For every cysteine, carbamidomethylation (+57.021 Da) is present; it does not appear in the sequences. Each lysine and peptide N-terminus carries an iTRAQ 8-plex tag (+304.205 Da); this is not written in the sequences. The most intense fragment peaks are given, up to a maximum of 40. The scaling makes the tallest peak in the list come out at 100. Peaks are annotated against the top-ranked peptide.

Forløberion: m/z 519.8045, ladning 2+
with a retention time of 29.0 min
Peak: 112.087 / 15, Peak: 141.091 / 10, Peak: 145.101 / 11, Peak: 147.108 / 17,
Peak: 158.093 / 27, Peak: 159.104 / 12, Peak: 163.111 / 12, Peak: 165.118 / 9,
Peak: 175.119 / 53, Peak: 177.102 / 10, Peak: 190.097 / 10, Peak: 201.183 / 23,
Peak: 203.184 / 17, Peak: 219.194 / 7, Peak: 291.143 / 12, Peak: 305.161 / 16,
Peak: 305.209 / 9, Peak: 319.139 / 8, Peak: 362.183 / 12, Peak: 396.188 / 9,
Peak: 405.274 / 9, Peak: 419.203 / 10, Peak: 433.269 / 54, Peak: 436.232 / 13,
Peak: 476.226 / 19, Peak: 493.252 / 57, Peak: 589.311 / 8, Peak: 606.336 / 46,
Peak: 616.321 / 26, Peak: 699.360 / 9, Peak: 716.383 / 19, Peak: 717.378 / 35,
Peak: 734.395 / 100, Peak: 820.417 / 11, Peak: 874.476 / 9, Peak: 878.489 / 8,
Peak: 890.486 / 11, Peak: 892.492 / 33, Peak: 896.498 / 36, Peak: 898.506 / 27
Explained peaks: 175.119 is y1; 436.232 is y4; 493.252 is y5; 606.336 is y6; 433.269 is b1; 158.093 is y1-NH3; 305.161 is y2-NH3; 362.183 is y3-NH3; 419.203 is y4-NH3; 476.226 is y5-NH3; 589.311 is y6-NH3; 405.274 is a1; 319.139 is int(GGGF); 112.087 is imm R-NH3
Proposed sequence: QLGGGFR [0.99]
Chemical formula: C39[13C]7H75N14[15N]O12
Theoretical neutral mass: 1037.5925 Da
Precursor mass error: +1.9 ppm
Share of listed intensity explained: 41%
Bonds covered: 4 of 6
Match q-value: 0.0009
Observed mass: 1037.594 Da
Order taken from the database: G4-F6

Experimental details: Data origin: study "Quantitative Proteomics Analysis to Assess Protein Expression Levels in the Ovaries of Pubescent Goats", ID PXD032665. In terms of species, the sample is from Capra hircus. Sample details: strain: Anhui white goat; material: ovary; itraq mix: prepubertal and pubertal ovaries. Proteolytic enzyme: trypsin. What were the spectra measured on? Q Exactive HF.